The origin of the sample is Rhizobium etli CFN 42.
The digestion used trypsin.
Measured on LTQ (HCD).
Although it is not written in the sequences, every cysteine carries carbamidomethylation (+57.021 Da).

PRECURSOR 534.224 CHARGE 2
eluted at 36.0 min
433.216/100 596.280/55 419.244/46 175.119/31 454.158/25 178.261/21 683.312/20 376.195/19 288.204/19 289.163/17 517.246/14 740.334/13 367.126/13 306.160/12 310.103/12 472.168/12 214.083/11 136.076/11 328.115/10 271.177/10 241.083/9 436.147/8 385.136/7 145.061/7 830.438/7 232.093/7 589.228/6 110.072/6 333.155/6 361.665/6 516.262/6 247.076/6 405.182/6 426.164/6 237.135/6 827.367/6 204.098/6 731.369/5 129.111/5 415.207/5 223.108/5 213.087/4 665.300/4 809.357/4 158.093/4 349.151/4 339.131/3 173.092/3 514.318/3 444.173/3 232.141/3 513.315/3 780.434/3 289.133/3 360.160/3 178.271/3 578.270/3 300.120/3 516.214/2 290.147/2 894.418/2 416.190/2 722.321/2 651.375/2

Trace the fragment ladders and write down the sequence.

Precursor: m/z 534.224; charge: 2+; neutral mass: 1066.433 Da.

y series, read from the C-terminus, beginning at water plus a proton (19.018):
y1 175.119: +156.101 = R
y2 232.141: +57.022 = G
y3 289.163: +57.022 = G
y4 376.195: +87.032 = S
y5 433.216: +57.021 = G
y6 596.280: +163.064 = Y
y7 683.312: +87.032 = S
y8 740.334: +57.022 = G
y9 827.367: +87.033 = S
Interval from the last y ion to the full peptide (MH+): 240.07 = residues left unassigned

Series: b; read from: N-terminus; start: a proton (1.007):
b 241.083: +240.076 = residues left unassigned
b 328.115: +87.032 = S
b 385.136: +57.021 = G
b 472.168: +87.032 = S

Combined: [gap 240.076]SGSYGSGGR. These steps give only the mass of each gap.

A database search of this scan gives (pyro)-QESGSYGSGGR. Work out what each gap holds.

Gap 240.076 -> (pyro)-QE (240.075)
Peptide mass: 1066.432 Da (calculated).

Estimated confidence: 99%
Annotated peaks: y5 = 433.216, y6 = 596.280, y1 = 175.119, b5-18 = 454.158, y7 = 683.312, y4 = 376.195, y3 = 289.163, y8 = 740.334, b4-18 = 367.126, b3-18 = 310.103, b5 = 472.168, int. SGS-18 = 214.083, Imm-Y = 136.076, b3 = 328.115, b2 = 241.083, b4 = 385.136, int. SG = 145.061, int. SGS = 232.093, y7-18^2 = 333.155, y8-18^2 = 361.665, y9-18^2 = 405.182, y9 = 827.367, y5-18 = 415.207, a2 = 213.087, y7-18 = 665.300, y9-18 = 809.357, y1-17 = 158.093, a5 = 444.173, y2 = 232.141, y6-18 = 578.270, a3 = 300.120, y5-17 = 416.190, y8-18 = 722.321